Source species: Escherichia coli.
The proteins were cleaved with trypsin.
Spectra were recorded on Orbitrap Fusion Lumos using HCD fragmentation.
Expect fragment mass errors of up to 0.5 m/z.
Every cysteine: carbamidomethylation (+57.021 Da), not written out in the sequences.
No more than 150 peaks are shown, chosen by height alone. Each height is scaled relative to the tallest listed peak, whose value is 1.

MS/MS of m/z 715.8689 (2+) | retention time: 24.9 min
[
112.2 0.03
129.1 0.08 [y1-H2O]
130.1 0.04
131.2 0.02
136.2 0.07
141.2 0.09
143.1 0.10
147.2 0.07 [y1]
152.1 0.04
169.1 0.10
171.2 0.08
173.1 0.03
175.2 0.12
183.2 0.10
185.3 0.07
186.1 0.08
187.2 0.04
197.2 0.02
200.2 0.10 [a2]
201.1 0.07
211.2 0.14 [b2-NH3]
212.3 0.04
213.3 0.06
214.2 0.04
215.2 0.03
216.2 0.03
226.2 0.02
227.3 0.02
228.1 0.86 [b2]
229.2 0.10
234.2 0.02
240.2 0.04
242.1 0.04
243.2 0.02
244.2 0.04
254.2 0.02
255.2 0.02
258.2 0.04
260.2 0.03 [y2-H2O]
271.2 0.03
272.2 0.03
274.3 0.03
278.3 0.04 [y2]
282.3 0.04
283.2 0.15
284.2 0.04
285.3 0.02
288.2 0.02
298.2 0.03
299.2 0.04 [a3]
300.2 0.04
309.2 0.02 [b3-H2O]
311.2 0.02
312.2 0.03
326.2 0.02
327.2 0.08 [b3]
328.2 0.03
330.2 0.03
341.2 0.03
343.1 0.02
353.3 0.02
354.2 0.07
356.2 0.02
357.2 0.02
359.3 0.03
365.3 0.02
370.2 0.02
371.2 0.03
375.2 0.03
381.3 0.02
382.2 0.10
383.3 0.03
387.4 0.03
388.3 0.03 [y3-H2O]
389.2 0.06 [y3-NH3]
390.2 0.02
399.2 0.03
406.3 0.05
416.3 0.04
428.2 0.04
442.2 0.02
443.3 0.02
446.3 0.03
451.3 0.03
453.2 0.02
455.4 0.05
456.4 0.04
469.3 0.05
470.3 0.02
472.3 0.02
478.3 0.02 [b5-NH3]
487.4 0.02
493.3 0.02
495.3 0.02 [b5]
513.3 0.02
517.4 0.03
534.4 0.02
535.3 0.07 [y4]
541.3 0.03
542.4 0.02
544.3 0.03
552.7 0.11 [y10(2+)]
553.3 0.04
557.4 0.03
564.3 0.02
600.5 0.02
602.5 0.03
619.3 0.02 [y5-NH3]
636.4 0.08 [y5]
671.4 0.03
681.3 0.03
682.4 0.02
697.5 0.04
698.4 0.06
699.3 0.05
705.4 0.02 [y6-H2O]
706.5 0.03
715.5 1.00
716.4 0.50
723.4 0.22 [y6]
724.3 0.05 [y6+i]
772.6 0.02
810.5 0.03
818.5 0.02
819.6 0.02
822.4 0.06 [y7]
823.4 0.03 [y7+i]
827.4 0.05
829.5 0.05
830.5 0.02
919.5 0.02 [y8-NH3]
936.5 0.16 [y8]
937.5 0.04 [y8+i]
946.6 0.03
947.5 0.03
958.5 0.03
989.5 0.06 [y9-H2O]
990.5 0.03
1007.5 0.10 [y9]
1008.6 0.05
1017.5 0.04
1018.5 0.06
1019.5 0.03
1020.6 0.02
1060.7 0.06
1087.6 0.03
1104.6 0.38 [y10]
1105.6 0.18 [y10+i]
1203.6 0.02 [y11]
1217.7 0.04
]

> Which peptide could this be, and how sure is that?
LNVPANVSTEQMK
Probability: 0.99

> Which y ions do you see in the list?
y1, y2, y4, y5, y6, y7, y8, y9, y10 and y11.

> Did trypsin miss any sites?
Missed cleavages: none.

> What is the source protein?
Thiol:disulfide interchange protein DsbG (dsbG, P58320), residues 188 to 200.

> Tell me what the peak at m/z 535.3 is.
Ion y4 is the peak at m/z 535.3: the last 4 residues (EQMK), charge 1+.